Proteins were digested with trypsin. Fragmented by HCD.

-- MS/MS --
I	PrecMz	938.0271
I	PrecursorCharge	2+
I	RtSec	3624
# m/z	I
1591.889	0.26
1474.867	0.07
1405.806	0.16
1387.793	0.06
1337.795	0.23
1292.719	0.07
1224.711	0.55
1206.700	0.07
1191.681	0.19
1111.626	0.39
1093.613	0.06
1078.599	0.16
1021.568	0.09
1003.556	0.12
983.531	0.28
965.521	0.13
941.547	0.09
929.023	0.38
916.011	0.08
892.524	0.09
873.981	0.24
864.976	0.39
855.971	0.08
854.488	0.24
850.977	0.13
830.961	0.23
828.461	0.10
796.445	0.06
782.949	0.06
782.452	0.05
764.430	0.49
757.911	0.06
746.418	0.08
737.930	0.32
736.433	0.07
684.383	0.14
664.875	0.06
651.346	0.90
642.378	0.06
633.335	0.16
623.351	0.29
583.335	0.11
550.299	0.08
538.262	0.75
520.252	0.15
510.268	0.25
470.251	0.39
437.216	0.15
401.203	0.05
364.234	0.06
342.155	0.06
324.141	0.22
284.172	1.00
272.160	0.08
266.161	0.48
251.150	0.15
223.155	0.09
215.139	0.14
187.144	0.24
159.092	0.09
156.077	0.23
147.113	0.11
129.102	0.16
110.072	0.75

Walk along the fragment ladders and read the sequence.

Since the precursor at m/z 938.0271 has charge 2+, its neutral mass is 1874.040 Da.

Series: y; read from: C-terminus; start: water plus a proton (19.018):
y1 147.113: +128.095 = K
y2 284.172: +137.059 = H
y3 470.251: +186.079 = W
y4 583.335: +113.084 = L/I
y5 684.383: +101.048 = T
y7 854.488: +170.105 = a gap (could be A + V, or G + L/I, in either order)
y8 983.531: +129.043 = E
y9 1111.626: +128.095 = K
y10 1224.711: +113.085 = L/I
y11 1337.795: +113.084 = L/I
MH+ - last y ion: 537.25 = unidentified residues

Reading the b ions from the N-terminus, with a proton (1.007) as the start:
b2 215.139: +214.132 = a gap (could be L/I + T, in either order)
b3 272.160: +57.021 = G
b4 401.203: +129.043 = E
b5 538.262: +137.059 = H
b6 651.346: +113.084 = L/I
b7 764.430: +113.084 = L/I
b8 892.524: +128.094 = K
b9 1021.568: +129.044 = E
b10 1078.599: +57.031 = G
b11 1191.681: +113.082 = L/I
b12 1292.719: +101.038 = T
b13 1405.806: +113.087 = L/I
b14 1591.889: +186.083 = W
What remains between the final b ion and the whole peptide (MH+, less water)? 265.15 = a gap (could be H + K, in either order)

Result: (214.132 Da)GEHLLKEGLTLWHK, incomplete where a mass is shown. Read L as L or I.

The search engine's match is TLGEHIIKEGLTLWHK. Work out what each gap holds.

Gap 214.132 -> TL (214.132)
Its calculated mass is 1874.041 Da, and the precursor gives 1874.040.

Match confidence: very high, 99%
Assignments: 110.072 (Imm-H), 129.102 (y1-H2O), 147.113 (y1), 159.092 (Imm-W), 187.144 (a2), 215.139 (b2), 223.155 (HI-CO internal), 251.150 (HI internal), 266.161 (y2-H2O), 272.160 (b3), 284.172 (y2), 364.234 (HII internal), 401.203 (b4), 437.216 (LGEH internal), 470.251 (y3), 510.268 (a5), 520.252 (b5-H2O), 538.262 (b5), 583.335 (y4), 623.351 (a6), 633.335 (b6-H2O), 651.346 (b6), 684.383 (y5), 736.433 (a7), 737.930 (y12^2+), 746.418 (b7-H2O), 764.430 (b7), 796.445 (b14^2+), 830.961 (y14^2+), 854.488 (y7), 855.971 (b15-H2O^2+), 864.976 (b15^2+), 892.524 (b8), 929.023 (parent-H2O^2+), 965.521 (y8-H2O), 983.531 (y8), 1003.556 (b9-H2O), 1021.568 (b9), 1078.599 (b10), 1093.613 (y9-H2O), 1111.626 (y9), 1191.681 (b11), 1206.700 (y10-H2O), 1224.711 (y10), 1292.719 (b12), 1337.795 (y11), 1387.793 (b13-H2O), 1405.806 (b13), 1591.889 (b14)